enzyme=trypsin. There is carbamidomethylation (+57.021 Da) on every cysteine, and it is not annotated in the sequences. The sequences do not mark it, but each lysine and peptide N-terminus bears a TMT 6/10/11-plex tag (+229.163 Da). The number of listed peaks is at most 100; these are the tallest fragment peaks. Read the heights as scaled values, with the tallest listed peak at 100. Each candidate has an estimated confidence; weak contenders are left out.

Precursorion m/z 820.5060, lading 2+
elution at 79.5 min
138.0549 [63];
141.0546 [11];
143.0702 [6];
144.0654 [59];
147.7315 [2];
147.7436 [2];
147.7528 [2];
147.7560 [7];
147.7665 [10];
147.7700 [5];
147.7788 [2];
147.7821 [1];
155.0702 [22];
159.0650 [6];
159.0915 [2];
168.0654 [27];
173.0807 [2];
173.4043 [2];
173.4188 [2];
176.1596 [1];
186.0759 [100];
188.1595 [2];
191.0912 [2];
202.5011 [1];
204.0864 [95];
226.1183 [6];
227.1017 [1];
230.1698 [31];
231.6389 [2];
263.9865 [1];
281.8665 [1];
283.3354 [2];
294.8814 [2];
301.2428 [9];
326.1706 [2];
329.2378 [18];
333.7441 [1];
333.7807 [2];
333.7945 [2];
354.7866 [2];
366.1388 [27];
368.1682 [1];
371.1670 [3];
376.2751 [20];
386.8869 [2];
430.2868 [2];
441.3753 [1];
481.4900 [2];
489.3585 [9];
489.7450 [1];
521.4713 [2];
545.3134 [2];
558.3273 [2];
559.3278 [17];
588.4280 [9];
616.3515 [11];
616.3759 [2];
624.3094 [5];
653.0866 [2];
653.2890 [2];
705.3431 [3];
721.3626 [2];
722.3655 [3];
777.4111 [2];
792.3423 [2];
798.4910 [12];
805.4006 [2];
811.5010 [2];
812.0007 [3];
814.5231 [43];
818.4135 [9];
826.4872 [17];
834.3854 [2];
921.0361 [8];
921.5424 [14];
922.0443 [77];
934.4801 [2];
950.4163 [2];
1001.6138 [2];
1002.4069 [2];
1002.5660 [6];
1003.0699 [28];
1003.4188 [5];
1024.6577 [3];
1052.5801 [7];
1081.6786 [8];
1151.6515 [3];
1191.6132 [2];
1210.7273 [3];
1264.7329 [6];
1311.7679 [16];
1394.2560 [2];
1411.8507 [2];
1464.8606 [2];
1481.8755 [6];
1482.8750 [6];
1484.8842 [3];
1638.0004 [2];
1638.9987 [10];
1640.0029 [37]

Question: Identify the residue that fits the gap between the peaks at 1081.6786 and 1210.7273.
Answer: Gap 129.0487: glutamate (E), residue mass 129.0426.

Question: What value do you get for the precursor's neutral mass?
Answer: Taking the proton mass 1.00728 off the m/z and then multiplying by 2 gives 1638.997 Da.

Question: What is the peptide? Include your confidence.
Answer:
* VTEGPIPEVLK, probability 0.99

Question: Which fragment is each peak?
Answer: 230.1698 intact tag, 301.2428 a(1), 326.1706 internal PEV, 329.2378 b(1), 376.2751 y(1), 430.2868 b(2), 489.3585 y(2), 559.3278 b(3), 588.4280 y(3), 616.3515 b(4), 798.4910 a(6), 811.5010 p-H2O++, 812.0007 p-H2O++ M+1, 814.5231 y(5), 826.4872 b(6), 1024.6577 y(7), 1052.5801 b(8), 1081.6786 y(8), 1151.6515 b(9), 1210.7273 y(9), 1264.7329 b(10), 1311.7679 y(10), 1640.0029 p

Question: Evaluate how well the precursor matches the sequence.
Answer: The theoretical value, m/z 820.5054, yields a relative error of +0.8 ppm.

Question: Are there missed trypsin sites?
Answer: No.